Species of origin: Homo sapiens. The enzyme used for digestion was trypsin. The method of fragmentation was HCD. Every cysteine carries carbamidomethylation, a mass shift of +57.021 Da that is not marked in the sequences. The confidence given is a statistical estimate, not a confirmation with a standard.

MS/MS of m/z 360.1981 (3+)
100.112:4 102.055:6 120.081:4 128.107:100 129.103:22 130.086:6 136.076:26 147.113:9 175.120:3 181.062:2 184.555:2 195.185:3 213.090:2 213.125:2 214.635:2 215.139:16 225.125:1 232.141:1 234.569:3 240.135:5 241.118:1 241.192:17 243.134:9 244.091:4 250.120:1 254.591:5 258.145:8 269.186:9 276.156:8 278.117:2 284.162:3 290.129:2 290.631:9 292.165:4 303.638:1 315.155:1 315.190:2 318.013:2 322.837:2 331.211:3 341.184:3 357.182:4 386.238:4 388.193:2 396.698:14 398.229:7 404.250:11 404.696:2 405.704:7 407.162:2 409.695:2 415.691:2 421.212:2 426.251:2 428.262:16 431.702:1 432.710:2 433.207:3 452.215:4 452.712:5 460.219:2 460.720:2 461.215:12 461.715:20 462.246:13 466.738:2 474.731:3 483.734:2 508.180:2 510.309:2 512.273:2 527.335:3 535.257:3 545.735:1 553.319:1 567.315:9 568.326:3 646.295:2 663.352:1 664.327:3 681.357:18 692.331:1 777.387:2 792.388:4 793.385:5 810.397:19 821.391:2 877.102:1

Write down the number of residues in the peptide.
Length: 8 residues.

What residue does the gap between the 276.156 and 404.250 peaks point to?
gap=128.094; residue=lysine (K); residue mass=128.095

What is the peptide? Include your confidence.
[+42.0106]-ILENYKEK, very strong, 99%

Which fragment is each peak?
102.06 = Imm-E, 128.11 = a1, 129.10 = y1-H2O, 130.09 = y1-NH3, 136.08 = Imm-Y, 147.11 = y1, 215.14 = int(LE-CO), 225.13 = int(LE-H2O), 241.19 = a2, 243.13 = int(LE), 244.09 = int(EN), 258.15 = y2-H2O, 269.19 = b2, 276.16 = y2, 284.16 = y4²⁺, 292.17 = int(YK), 341.18 = y5²⁺, 386.24 = y3-H2O, 396.70 = y6-H2O²⁺, 398.23 = b3, 404.25 = y3, 405.70 = y6²⁺, 421.21 = int(YKE), 462.25 = y7²⁺, 466.74 = b7²⁺, 512.27 = b4, 567.32 = y4, 663.35 = y5-H2O, 664.33 = y5-NH3, 681.36 = y5, 792.39 = y6-H2O, 810.40 = y6

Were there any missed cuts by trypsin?
1 missed: after K6.

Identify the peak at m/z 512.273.
mz=512.273; ion=b4; description=the first 4 residues (ILEN), charge 1+